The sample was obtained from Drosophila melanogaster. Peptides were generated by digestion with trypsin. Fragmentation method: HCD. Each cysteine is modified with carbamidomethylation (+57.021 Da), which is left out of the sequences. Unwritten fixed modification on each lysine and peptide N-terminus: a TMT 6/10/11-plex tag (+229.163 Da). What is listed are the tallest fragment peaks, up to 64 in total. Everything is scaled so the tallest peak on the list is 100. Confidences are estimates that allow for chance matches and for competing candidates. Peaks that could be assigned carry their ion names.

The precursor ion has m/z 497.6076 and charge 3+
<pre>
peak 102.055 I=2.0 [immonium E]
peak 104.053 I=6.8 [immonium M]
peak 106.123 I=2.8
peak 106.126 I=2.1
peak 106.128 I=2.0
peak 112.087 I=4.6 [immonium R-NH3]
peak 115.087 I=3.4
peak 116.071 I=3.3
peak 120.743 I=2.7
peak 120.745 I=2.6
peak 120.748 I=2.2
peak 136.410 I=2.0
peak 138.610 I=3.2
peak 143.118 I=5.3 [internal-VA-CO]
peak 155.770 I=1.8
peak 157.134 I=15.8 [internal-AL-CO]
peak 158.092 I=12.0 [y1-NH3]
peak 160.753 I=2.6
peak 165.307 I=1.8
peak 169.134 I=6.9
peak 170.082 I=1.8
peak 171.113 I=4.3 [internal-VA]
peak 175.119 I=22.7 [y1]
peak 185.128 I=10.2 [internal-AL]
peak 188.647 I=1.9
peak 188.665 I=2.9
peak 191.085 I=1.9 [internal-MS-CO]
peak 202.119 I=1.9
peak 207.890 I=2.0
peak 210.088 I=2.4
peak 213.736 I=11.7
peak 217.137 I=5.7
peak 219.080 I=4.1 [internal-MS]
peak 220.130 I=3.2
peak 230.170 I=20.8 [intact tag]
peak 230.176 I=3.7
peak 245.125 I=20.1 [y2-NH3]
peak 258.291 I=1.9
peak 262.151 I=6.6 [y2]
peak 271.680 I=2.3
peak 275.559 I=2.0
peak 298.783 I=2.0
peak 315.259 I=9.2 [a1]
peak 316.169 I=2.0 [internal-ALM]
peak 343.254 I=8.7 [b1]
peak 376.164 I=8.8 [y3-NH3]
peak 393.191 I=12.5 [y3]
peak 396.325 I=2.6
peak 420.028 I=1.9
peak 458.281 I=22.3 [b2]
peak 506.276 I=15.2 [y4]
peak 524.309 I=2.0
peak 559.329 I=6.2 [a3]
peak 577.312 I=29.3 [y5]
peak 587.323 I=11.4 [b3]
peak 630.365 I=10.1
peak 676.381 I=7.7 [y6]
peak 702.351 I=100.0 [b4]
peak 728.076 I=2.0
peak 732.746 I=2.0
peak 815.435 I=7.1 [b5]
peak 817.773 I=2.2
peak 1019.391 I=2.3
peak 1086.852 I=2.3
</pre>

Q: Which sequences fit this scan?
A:
1. LDEDIVALMSR, confident

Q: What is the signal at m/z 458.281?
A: What appears at m/z 458.281 is b2, namely the first 2 residues (LD), charge 1+.

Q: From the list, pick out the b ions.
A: b1, b2, b3, b4 and b5.

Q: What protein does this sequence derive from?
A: DNA topoisomerase 2 (Top2, P15348), residues 212 to 222.

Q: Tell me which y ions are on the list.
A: y1, y2, y3, y4, y5 and y6.